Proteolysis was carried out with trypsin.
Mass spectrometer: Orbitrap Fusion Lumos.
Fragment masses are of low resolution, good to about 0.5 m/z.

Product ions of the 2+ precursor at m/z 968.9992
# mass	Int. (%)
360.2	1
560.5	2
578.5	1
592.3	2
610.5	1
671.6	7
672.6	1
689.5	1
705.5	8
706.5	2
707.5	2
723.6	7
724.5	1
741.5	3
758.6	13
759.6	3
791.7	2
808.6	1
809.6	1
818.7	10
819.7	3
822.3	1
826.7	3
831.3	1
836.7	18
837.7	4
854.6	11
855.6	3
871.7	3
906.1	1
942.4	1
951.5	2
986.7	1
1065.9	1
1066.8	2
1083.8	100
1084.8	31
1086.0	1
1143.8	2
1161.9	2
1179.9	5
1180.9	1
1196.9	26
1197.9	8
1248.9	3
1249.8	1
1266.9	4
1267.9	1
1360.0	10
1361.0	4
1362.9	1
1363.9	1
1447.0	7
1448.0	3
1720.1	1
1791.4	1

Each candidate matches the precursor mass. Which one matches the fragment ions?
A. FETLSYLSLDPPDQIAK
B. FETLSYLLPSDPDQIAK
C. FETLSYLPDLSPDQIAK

Candidate C, FETLSYLPDLSPDQIAK.

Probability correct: 0.99
Fragment ions:
* 560.5 = b5-H2O
* 578.5 = b5
* 671.6 = y6
* 672.6 = y6 13C
* 723.6 = b6-H2O
* 724.5 = b6-H2O 13C
* 741.5 = b6
* 758.6 = y7
* 759.6 = y7 13C
* 826.7 = a7
* 836.7 = b7-H2O
* 854.6 = b7
* 855.6 = b7 13C
* 871.7 = y8
* 1083.8 = y10
* 1084.8 = y10 13C
* 1161.9 = b10-H2O
* 1196.9 = y11
* 1197.9 = y11 13C
* 1248.9 = b11-H2O
* 1266.9 = b11
* 1267.9 = b11 13C
* 1360.0 = y12
* 1361.0 = y12 13C
* 1363.9 = b12
* 1447.0 = y13
* 1448.0 = y13 13C
* 1720.1 = b15